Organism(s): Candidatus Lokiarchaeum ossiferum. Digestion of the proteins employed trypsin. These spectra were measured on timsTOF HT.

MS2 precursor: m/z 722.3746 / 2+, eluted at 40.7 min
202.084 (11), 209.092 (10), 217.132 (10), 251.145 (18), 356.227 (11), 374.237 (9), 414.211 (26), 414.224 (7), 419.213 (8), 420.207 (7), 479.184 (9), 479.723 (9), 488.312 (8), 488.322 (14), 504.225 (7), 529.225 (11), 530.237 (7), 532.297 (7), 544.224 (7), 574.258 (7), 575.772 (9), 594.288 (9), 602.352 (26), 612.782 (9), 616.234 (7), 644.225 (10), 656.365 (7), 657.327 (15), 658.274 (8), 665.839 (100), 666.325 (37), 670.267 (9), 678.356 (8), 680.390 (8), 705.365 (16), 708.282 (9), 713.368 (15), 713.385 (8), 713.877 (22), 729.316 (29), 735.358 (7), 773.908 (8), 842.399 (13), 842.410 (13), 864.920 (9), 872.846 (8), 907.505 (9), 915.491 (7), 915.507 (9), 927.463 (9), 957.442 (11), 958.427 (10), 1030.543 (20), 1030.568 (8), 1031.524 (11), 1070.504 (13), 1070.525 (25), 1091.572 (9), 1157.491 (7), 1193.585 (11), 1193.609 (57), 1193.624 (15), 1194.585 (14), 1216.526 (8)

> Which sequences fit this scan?
IHYDEAIDIINK (prob. 99%)

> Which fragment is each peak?
356.227 (y3-H2O+), 374.237 (y3+), 414.211 (b3+), 602.352 (y5+), 657.327 (y11-NH3++), 658.274 (b5+), 665.839 (y11++), 713.368 (precursor-H2O++), 713.877 (precursor-NH3++), 729.316 (b6+), 842.399 (b7+), 915.507 (y8+), 957.442 (b8+), 1030.543 (y9+), 1070.525 (b9+), 1193.609 (y10+)

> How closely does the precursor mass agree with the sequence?
With a calculated m/z of 722.3775, the error comes to -4.1 ppm.

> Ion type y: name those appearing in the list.
y3, y5, y8, y9, y10 and y11.